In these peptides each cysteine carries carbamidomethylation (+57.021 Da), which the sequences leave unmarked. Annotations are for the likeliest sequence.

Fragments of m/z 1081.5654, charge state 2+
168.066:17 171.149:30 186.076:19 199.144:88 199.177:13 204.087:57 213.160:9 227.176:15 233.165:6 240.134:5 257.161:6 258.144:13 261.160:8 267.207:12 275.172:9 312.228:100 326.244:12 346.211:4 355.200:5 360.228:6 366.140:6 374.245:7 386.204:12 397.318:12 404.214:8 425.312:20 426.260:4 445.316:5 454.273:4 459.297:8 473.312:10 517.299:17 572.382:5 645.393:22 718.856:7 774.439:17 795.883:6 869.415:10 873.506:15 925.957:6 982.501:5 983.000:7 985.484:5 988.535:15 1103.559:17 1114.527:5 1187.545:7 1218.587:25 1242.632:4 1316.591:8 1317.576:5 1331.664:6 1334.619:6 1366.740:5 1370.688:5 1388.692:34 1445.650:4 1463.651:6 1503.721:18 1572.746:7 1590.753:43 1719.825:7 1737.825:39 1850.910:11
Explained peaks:
ion	m/z
b3	312.228
b2	199.144
y14	1590.753
y15	1737.825
b13	1388.692
a2	171.149
y10	1218.587
y5	645.393
b4	425.312
y13	1503.721
b7	774.439
y9	1103.559
y4	517.299
y8	988.535
y7	873.506
internal LL	227.176
y2-NH3	258.144
y3-H2O	386.204
internal VLL	326.244
a4	397.318
y16	1850.910
y15²⁺	869.415
internal VLLF	473.312
y2	275.172
internal VL	213.160
internal LF	261.160
y3	404.214
y14-H2O	1572.746
y17²⁺ iso1	983.000
internal LLF	374.245
y15-H2O	1719.825
y2-H2O	257.161
y14²⁺	795.883
y11	1331.664
internal LF-CO	233.165
y16²⁺	925.957
y17²⁺	982.501
b13-H2O	1370.688
b5	572.382
Candidate: VVLLFSDGLDDDVEKLEQK - secure
Cleavages seen: 16 of 18; Source protein: Collagen alpha-6(VI) chain (COL6A6, A6NMZ7); Position in protein: 1298-1316; Organism: Homo sapiens; Neutral mass: 2161.116 Da; Order not shown by the fragments: Q18-K19

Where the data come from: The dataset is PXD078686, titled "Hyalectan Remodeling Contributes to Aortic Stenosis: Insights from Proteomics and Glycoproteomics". Species sampled: Homo sapiens. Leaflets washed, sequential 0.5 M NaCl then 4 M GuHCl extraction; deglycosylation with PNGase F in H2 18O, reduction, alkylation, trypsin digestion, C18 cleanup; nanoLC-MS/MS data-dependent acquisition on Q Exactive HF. Sample details: material: aortic valve leaflet; extract: 4 M guanidine hydrochloride extract (core matrisome), deglycosylated. Proteolysis: trypsin. Acquired on Q Exactive HF with HCD.